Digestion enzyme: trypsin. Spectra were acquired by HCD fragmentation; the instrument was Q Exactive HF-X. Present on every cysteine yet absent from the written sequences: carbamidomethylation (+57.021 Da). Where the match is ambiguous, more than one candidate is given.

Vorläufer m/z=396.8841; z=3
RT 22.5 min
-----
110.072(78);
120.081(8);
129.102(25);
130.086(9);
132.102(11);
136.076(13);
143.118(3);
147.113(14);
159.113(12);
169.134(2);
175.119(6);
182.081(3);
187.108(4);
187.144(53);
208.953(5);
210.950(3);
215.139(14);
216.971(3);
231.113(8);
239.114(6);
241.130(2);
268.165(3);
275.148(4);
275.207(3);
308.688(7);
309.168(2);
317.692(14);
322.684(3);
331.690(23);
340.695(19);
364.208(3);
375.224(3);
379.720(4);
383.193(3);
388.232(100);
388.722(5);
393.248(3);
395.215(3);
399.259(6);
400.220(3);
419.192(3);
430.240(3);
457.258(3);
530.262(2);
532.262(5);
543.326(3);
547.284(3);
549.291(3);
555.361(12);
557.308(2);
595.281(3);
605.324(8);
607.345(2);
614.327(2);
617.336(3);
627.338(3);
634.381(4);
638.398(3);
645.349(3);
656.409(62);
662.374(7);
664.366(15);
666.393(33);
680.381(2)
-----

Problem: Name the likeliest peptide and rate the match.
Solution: QFSVLHSDKK
Match confidence: 95%

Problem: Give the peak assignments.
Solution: 110.072 (imm(H)) | 120.081 (imm(F)) | 129.102 (y1-18) | 130.086 (y1-17) | 147.113 (y1) | 187.108 (y3-17^2) | 275.207 (y2) | 364.208 (y6^2) | 457.258 (y8^2) | 557.308 (b5-18) | 614.327 (y5)

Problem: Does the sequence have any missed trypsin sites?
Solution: The number of missed sites is 1: after K9.

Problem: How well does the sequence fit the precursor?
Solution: The calculated m/z is 396.8839, so the error is +0.5 ppm.